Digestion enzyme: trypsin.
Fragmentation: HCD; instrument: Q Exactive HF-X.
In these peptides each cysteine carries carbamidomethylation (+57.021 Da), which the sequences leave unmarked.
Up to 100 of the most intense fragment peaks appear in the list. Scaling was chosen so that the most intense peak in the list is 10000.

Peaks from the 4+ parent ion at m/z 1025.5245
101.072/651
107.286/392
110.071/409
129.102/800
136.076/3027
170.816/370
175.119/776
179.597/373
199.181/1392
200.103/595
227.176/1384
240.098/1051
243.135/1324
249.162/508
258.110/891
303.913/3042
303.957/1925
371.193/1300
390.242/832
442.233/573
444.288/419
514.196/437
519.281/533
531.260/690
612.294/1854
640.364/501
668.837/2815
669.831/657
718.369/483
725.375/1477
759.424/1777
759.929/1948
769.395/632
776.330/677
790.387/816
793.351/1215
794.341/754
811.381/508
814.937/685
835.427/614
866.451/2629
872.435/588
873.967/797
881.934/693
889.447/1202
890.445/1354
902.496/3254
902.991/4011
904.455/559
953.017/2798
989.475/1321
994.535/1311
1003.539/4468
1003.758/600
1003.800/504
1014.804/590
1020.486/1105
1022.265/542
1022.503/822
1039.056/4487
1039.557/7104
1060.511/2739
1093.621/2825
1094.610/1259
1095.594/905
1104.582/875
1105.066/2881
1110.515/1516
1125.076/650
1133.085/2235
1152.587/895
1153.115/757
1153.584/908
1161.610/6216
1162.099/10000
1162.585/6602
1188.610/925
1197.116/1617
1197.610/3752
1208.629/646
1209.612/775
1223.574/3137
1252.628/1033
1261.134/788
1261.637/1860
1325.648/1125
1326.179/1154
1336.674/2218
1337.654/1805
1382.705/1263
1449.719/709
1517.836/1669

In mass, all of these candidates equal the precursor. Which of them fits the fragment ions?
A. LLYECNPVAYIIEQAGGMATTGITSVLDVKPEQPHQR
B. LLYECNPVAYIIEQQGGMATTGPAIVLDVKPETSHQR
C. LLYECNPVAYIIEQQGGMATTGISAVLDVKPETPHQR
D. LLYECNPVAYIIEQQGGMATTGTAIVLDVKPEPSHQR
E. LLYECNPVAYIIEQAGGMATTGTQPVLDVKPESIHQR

It's E: LLYECNPVAYIIEQAGGMATTGTQPVLDVKPESIHQR. Matched ions (b and y): 21 for A, 16 for B, 16 for C, 18 for D and 29 for E.

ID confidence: 0.99
What each peak is:
- y1 +R, 175.119
- y5, 640.364
- y6 +E, 769.395
- y7 +P, 866.451
- y8 +K, 994.535
- y9 +V, 1093.621
- y10 +D, 1208.629
- y13 +PVL, 1517.836
- y13 2+, 759.424
- y15 2+ +TQ, 873.967
- y16 2+ +G, 902.496
- y17 2+ +T, 953.017
- y18 2+ +T, 1003.539
- y19 2+ +A, 1039.056
- y20 2+ +M, 1104.582
- y21 2+ +G, 1133.085
- y22 2+ +G, 1161.610
- y23 2+ +A, 1197.116
- y24 2+ +Q, 1261.134
- y25 2+ +E, 1325.648
- b2 +LL, 227.176
- b3 +Y, 390.242
- b4 +E, 519.281
- b6 +CN, 793.351
- b8 +PV, 989.475
- b9 +A, 1060.511
- b10 +Y, 1223.574
- b11 +I, 1336.674
- b12 +I, 1449.719
- y14-NH3 2+, 814.937
- y22-H2O 2+, 1152.587
- y23-NH3 2+, 1188.610
- y24-NH3 2+, 1252.628
- b6-NH3, 776.330
- a2, 199.181
- QA internal, 200.103
- EQ-H2O internal, 240.098
- IE internal, 243.135
- EQ internal, 258.110
- IEQ internal, 371.193
- IEQA internal, 442.233
- Q immonium, 101.072
- H immonium, 110.071
- Y immonium, 136.076
- y13 2+ isotope, 759.929
- y16 2+ isotope, 902.991
- y19 2+ isotope, 1039.557
- y23 2+ isotope, 1197.610
- y24 2+ isotope, 1261.637